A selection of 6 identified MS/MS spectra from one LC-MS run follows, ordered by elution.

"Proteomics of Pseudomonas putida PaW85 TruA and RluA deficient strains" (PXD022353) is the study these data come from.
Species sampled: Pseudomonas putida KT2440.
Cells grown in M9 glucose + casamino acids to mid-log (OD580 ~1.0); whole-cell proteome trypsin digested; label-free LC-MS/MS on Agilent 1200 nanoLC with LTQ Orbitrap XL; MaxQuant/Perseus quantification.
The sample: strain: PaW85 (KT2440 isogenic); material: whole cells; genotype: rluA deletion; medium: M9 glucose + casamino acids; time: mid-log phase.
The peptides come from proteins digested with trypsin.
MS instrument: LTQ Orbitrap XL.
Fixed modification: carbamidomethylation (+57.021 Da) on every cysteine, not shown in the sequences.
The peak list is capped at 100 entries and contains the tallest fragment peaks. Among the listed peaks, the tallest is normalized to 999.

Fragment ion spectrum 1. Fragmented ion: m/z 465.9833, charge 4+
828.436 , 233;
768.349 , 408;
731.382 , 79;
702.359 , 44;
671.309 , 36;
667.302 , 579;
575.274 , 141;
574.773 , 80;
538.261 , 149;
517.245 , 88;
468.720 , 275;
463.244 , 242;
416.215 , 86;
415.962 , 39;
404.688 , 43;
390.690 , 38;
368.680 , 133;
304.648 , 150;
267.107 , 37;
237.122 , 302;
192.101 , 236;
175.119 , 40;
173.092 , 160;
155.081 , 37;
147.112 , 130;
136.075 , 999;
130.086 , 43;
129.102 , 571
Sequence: AEHGYIHAGPPGAGHYVK
Estimated probability: 90%
Alternatives: none close
Monoisotopic mass: 1859.9067 Da
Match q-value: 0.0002
Taxon: Pseudomonas putida
Interpreted peaks: 147.112 y1, 731.382 y7, 828.436 y8, 463.244 y9++, 415.962 y16++++, 671.309 b6, 404.688 b7++, 468.720 b9++, 517.245 b10++, 129.102 y1-H2O, 130.086 y1-NH3, 173.092 a2, 155.081 GP internal, 267.107 EH internal, 136.075 imm(Y)

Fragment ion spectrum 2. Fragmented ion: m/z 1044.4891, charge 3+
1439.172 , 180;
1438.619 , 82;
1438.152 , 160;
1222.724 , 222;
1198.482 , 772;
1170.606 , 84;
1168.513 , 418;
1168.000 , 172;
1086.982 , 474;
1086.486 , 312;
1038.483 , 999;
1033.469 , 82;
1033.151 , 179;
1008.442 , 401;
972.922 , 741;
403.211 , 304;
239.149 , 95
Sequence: QKANQNLYGVAPYQETKGEEYMGEPMR
Estimated probability: 90%
Alternatives: none close
Monoisotopic mass: 3130.4488 Da
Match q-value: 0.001
Taxon: Pseudomonas putida
Interpreted peaks: 403.211 y3, 1198.482 y10, 972.922 y16++, 1008.442 y17++, 1086.486 y19++, 1438.152 y25++, 239.149 b2-H2O, 1038.483 precursor-H2O+++, 1086.982 y19++ 13C

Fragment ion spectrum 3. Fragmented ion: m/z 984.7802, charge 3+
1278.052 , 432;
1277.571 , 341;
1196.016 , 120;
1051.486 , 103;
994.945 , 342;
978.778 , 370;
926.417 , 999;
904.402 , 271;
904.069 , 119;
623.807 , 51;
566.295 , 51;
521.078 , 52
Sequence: EIGVYCELHPFDMDDEAIREFNPR
Estimated probability: 90%
Alternatives: none close
Monoisotopic mass: 2951.3218 Da
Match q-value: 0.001
Taxon: Pseudomonas putida
Interpreted peaks: 566.295 y9++, 623.807 y10++, 926.417 y15++, 994.945 y16++, 1051.486 y17++, 1196.016 y19++, 1277.571 y20++, 904.069 y22+++, 978.778 precursor-H2O+++, 904.402 y22+++ 13C

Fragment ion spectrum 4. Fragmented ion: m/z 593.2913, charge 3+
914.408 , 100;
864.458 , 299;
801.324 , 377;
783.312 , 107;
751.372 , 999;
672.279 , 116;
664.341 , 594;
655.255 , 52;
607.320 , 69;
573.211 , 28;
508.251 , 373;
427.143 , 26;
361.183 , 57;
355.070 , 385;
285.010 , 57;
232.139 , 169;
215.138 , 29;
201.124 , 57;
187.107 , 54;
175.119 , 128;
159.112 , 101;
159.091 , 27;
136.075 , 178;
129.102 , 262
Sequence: QEADEVEILSGVFEGR
Estimated probability: 99%
Alternatives: none close
Monoisotopic mass: 1776.8530 Da
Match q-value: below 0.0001
Taxon: Pseudomonas putida
Interpreted peaks: 175.119 y1, 232.139 y2, 361.183 y3, 508.251 y4, 607.320 y5, 664.341 y6, 751.372 y7, 864.458 y8, 573.211 b5, 672.279 b6, 801.324 b7, 914.408 b8, 427.143 b4-NH3, 655.255 b6-NH3, 783.312 b7-H2O, 201.124 LS internal

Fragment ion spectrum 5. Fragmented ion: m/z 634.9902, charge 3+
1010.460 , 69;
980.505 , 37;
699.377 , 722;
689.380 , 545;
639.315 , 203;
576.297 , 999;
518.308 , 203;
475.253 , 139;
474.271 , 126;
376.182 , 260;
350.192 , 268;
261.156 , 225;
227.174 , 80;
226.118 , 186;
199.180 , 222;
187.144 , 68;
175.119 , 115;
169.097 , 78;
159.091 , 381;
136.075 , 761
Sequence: LLWWTGDDNLITVDGGK
Estimated probability: 90%
Alternatives: none close
Monoisotopic mass: 1901.9523 Da
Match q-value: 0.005
Taxon: Pseudomonas putida
Interpreted peaks: 261.156 y3, 376.182 y4, 475.253 y5, 576.297 y6, 689.380 y7, 227.174 b2, 199.180 a2, 159.091 imm(W)

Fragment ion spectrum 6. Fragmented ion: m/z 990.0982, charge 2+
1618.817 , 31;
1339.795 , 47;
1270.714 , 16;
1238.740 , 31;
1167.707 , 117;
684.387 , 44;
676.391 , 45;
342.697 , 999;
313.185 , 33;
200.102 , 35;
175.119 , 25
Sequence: AQLLTLTAPELTVLIGGLR
Estimated probability: 90%
Alternatives: none close
Monoisotopic mass: 1978.1827 Da
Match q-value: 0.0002
Taxon: Pseudomonas putida
Interpreted peaks: 175.119 y1, 1167.707 y11, 1238.740 y12, 1339.795 y13, 200.102 b2, 313.185 b3